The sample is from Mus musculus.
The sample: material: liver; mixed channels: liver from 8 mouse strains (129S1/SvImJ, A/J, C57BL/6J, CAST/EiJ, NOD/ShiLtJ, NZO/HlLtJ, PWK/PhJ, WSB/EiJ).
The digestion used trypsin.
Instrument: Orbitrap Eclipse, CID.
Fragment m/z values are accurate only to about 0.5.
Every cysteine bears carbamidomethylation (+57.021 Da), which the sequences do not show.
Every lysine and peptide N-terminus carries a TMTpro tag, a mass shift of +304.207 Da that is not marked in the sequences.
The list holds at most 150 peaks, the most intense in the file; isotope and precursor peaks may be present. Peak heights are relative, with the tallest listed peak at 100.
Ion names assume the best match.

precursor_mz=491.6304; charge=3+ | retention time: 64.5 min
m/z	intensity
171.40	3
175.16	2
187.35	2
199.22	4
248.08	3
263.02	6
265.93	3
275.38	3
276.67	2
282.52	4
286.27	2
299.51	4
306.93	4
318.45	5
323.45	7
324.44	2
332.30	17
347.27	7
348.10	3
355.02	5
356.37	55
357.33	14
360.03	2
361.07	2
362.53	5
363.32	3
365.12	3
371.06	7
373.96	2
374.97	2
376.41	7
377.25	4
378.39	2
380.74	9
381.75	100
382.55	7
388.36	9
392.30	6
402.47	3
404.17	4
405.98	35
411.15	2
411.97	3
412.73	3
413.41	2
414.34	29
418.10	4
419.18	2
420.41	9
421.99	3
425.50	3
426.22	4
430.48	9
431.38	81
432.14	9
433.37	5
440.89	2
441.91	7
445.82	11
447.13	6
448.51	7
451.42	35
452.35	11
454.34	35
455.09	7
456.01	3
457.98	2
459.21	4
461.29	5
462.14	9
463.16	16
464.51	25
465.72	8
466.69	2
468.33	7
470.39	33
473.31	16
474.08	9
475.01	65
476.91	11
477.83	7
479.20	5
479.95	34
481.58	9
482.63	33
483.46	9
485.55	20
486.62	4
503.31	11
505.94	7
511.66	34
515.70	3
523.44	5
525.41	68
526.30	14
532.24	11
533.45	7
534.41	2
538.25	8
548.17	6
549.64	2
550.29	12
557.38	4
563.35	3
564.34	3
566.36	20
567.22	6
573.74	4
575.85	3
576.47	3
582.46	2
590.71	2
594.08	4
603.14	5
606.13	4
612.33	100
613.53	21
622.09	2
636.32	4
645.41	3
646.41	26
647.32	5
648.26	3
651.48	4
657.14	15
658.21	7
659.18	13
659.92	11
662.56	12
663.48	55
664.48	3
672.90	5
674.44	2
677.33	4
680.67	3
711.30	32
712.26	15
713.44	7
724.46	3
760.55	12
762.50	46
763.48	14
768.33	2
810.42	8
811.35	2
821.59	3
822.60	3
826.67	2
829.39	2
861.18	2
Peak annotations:
- y1+, 175.16
- y7++, 356.37
- y8++, 405.98
- b6++, 431.38
- b2+, 463.16
- y4+, 468.33
- b7++, 475.01
- b8++, 503.31
- y5+, 525.41
- y5+ iso1, 526.30
- b3-H2O+, 532.24
- b3+, 550.29
- y6+, 612.33
- b4+, 663.48
- b4+ iso1, 664.48
- y7+, 711.30
- y7+ iso1, 712.26
- b5+, 762.50
- b5+ iso1, 763.48
Best candidate: ASSIVVSGT[Dehydrated]PIR 0.80